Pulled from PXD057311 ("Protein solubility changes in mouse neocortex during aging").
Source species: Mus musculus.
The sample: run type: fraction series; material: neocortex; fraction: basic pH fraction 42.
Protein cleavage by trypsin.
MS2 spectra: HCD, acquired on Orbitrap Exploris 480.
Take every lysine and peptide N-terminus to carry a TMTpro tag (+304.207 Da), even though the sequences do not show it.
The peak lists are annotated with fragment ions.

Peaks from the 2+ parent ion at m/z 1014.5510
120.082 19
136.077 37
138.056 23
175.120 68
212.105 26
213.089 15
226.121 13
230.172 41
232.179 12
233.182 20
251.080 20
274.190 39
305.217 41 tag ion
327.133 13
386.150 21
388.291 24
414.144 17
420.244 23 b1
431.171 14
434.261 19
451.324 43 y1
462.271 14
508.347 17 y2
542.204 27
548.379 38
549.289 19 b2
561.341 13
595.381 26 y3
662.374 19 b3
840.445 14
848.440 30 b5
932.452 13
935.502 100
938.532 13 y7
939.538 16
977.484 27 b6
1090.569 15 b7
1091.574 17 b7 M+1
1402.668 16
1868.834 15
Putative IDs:
- DELADEIANSASGK	secure, 99%
Modifications: only the fixed ones | Chemical formula: C73[13C]14H144N18[15N]4O32 | Calculated mass: 2027.0668 Da | Matched intensity: 29% | Bonds covered: 9 of 13 | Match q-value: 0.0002 | Protein: Myosin-10 (Myh10, Q61879) | Protein's organism: Mus musculus | Neutral mass: 2027.087 Da